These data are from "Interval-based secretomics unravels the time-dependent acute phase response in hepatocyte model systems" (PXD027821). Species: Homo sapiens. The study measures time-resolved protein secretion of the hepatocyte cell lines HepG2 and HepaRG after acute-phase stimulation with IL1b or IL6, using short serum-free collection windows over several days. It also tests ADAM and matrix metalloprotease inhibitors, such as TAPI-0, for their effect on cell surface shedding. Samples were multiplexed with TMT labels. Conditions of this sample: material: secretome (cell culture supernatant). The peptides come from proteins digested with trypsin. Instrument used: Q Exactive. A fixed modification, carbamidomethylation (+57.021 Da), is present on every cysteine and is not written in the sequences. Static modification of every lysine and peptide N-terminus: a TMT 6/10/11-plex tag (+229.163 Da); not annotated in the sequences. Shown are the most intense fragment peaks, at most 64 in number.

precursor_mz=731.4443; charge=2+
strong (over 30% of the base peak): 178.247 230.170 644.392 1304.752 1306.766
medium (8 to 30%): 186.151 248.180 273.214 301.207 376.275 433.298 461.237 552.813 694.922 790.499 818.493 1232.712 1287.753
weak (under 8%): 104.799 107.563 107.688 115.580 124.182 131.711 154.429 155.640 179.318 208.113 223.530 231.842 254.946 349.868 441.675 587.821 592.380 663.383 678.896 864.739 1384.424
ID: ACKPNGK 0.95
PTMs: only the fixed ones; Monoisotopic mass: 1460.8742 Da; Mass error: -0.1 ppm; Explained intensity: 42%; Bond coverage: 5 of 6; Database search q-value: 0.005; Protein match: Intersectin-2 (ITSN2, Q9NZM3); Observed mass: 1460.874 Da
Ion assignments:
230.17: intact tag
273.21: a1
301.21: b1
376.28: y1
433.30: y2
461.24: b2
644.39: y4
790.50: a3
818.49: b3